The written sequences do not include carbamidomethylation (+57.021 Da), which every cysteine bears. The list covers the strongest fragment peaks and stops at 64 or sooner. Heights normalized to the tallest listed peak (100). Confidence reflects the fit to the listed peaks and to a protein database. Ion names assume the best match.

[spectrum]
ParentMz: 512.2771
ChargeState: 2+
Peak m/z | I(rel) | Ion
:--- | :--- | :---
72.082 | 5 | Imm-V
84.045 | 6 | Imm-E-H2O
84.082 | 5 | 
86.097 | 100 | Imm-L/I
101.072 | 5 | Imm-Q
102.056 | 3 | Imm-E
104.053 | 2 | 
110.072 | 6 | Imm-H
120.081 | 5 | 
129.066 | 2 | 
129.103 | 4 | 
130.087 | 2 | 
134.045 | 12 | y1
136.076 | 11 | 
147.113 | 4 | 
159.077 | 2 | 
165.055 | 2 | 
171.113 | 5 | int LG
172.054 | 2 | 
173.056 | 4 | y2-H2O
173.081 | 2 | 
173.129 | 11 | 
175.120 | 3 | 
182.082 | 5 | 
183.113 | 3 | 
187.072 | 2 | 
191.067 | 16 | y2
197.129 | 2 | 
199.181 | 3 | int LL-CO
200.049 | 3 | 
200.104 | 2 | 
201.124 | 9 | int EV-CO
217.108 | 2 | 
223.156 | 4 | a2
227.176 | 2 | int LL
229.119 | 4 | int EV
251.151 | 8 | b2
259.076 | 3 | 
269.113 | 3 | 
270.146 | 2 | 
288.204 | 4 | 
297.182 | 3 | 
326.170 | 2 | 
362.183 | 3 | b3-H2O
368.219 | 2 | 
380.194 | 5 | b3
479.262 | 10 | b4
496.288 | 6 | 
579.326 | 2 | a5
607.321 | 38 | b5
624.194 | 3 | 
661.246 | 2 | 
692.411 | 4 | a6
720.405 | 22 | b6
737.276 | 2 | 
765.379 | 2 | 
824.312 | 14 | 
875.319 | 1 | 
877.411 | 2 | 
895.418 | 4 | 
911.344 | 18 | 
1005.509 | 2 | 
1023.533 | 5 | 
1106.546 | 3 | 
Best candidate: HIEVQLLGD, 99%
Mass error: -0.0 ppm | Share of listed intensity explained: 64% | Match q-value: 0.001 | From protein: Pyruvate carboxylase (SMACR_05967, A0A8S8ZUM7) | Location: 231-239 | Taxon: Sordaria macrospora | Residues the ladder does not order: H1-I2

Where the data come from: Organism: Sordaria macrospora. The proteins had been digested by trypsin. Instrument for these spectra: Q Exactive HF. Fragment m/z values are singly charged equivalents where a charge could be assigned, and as recorded otherwise.